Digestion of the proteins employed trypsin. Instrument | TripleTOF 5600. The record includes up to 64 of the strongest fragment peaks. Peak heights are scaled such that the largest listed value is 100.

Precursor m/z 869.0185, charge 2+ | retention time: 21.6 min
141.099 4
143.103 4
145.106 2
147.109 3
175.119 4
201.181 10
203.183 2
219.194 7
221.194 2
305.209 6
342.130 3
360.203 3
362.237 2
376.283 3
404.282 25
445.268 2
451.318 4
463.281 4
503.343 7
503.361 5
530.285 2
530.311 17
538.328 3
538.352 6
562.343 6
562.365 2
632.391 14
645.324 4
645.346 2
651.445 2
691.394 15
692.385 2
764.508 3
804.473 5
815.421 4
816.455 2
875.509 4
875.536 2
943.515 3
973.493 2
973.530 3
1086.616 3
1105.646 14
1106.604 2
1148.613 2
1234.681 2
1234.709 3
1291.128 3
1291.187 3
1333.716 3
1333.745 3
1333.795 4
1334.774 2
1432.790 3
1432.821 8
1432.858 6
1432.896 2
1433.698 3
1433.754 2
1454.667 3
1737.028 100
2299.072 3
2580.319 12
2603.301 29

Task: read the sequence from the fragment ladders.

With a charge of 2+, the precursor at m/z 869.0185 amounts to 1736.022 Da as a neutral molecule.

y series, C-terminal end first, starting from the mass of water plus a proton (19.018):
y1 451.318: +432.300 = K(+304.21)
y2 538.352: +87.034 = S
y3 651.445: +113.093 = L/I
y ion 1105.646: +454.201 = a gap, left open
y ion 1234.681: +129.035 = E
y ion 1333.745: +99.064 = V
From the last y ion to the whole peptide (MH+): 403.28 = V with the terminal +304.21

The b series goes from the N-terminus, and its starting value is a proton (1.007):
b1 404.282: +403.275 = V with the terminal +304.21
b2 503.343: +99.061 = V
b3 632.391: +129.048 = E
b ion 973.530: +341.139 = a gap, left open
b ion 1086.616: +113.086 = L/I
From the last b ion up to MH+ less water: 632.40 = a gap, left open

Partial sequence: [+304.2054]-VVE<gap 341.139>LLSK[+304.2054]. Read L as L or I.

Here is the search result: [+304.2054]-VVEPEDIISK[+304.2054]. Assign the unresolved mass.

341.139: PED, 341.122 by calculation
The peptide's calculated mass is 1736.018 Da.

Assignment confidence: near certain, 99%
Fragment assignments: y1 at 451.318 | y2 at 538.352 | y3 at 651.445 | y4 at 764.508 | y7 at 1105.646 | y8 at 1234.681 | y9 at 1333.745 | b1 at 404.282 | b2 at 503.343 | b3 at 632.391 | b6 at 973.530 | b7 at 1086.616 | a1 at 376.283 | p at 1737.028 | int(PED) at 342.130